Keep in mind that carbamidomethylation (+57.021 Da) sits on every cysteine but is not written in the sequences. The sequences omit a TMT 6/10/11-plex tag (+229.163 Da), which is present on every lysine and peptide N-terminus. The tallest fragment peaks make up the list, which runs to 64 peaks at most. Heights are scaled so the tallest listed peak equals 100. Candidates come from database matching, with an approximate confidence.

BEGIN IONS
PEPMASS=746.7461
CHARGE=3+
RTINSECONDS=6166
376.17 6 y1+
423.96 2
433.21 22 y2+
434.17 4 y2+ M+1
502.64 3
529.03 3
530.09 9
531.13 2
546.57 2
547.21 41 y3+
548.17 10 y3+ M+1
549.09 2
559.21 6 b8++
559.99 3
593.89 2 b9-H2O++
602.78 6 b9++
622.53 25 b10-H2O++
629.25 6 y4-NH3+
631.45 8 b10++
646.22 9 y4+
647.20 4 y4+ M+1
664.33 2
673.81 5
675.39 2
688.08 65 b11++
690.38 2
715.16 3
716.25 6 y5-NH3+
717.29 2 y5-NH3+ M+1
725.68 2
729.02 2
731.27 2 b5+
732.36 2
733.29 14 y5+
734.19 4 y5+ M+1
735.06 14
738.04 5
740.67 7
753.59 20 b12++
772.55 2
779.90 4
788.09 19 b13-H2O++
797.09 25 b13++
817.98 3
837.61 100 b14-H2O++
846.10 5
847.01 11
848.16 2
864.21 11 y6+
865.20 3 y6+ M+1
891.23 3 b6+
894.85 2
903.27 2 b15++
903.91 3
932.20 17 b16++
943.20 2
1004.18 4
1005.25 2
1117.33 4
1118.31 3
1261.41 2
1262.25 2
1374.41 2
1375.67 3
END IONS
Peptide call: TGLTECILSGIMSVNGK, near certain, 99%
Modifications: only the fixed ones | Chemical formula: C90[13C]8H170N22[15N]2O30S2 | Calculated mass: 2237.2165 Da | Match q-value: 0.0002

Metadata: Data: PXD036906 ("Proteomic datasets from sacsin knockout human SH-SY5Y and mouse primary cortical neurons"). The sample under study is from Mus musculus. Peptides were generated by digestion with trypsin. Dissociation method: CID. Low-resolution MS/MS; allow 0.5 m/z on fragment masses.